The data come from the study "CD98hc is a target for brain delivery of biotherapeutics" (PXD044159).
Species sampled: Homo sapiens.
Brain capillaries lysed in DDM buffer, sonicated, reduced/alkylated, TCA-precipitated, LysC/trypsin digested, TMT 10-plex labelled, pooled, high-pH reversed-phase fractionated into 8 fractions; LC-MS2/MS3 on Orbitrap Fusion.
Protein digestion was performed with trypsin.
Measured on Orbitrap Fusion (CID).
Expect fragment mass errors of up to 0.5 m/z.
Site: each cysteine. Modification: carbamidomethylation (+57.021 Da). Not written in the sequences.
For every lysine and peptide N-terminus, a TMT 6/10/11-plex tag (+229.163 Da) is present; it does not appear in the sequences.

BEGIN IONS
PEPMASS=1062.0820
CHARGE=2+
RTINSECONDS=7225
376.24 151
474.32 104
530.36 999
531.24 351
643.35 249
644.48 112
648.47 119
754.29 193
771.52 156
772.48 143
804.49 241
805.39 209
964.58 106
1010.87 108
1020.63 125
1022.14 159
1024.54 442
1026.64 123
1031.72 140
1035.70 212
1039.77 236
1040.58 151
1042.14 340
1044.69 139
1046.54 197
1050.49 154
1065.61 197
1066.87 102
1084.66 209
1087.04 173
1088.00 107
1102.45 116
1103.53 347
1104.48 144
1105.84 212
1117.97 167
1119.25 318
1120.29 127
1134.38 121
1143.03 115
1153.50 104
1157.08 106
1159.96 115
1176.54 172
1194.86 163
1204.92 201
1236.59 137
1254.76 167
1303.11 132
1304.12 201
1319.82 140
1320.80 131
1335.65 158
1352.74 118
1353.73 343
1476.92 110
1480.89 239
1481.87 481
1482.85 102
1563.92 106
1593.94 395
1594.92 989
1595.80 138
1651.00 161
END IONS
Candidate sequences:
1. MLSSGVCTSTVQLPGK, near certain
Modified residues: only the fixed ones
Elemental formula: C85[13C]8H161N21[15N]2O28S2
Explained intensity: 30%
Backbone bonds with an ion: 9 of 15
Protein's organism: Homo sapiens
Observed mass: 2122.149 Da
Peak identities: 376.24: y1, 474.32: b2, 530.36: y3, 531.24: y3 iso1, 643.35: y4, 644.48: y4 iso1, 648.47: b4, 771.52: y5, 804.49: b6, 964.58: b7, 1065.61: b8, 1159.96: y9, 1319.82: y10, 1320.80: y10 iso1, 1352.74: b11, 1480.89: b12, 1593.94: b13